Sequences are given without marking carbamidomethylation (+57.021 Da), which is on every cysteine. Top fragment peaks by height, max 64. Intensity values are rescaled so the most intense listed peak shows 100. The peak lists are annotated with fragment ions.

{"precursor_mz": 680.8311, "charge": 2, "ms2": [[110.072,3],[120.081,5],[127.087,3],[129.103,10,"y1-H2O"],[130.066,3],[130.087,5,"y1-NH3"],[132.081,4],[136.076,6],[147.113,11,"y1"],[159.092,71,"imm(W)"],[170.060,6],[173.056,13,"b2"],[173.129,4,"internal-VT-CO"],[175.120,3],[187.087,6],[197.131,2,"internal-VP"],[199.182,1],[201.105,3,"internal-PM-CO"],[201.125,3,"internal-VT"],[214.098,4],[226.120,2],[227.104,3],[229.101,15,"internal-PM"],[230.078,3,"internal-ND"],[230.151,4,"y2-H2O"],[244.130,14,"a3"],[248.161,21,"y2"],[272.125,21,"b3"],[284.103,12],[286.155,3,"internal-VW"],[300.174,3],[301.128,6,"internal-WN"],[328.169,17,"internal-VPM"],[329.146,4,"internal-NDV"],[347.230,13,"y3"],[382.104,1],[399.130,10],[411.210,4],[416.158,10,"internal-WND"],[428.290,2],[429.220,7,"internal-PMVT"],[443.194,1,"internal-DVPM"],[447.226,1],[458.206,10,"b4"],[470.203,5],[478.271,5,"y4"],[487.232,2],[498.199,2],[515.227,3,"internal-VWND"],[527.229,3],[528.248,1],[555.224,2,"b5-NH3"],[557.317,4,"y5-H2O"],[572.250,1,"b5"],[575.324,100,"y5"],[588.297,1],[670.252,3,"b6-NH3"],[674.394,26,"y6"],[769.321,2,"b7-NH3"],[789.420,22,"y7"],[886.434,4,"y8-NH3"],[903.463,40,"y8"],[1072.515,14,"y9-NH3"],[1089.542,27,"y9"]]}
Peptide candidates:
- DGVWNDVPMVTK - 99%
Modified residues: none
Molecular formula: C60H93N15O19S
Monoisotopic mass: 1359.6493 Da
Organism: Sordaria macrospora
Measured neutral mass: 1359.648 Da

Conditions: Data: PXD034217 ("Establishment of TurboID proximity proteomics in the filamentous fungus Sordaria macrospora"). Taxonomy: Sordaria macrospora. The sample: material: mycelium; medium: Sordaria Westergaard's medium with 50 nM biotin and 40 mg/L arginine; time: 4 days growth; treatment: biotin boost 10 µM, 30 min; extract: biotin affinity purification (Strep-Tactin). The proteins had been digested by trypsin. Instrument | Q Exactive HF. Processing: isotope clusters collapsed and converted to charge 1; other peaks left as measured.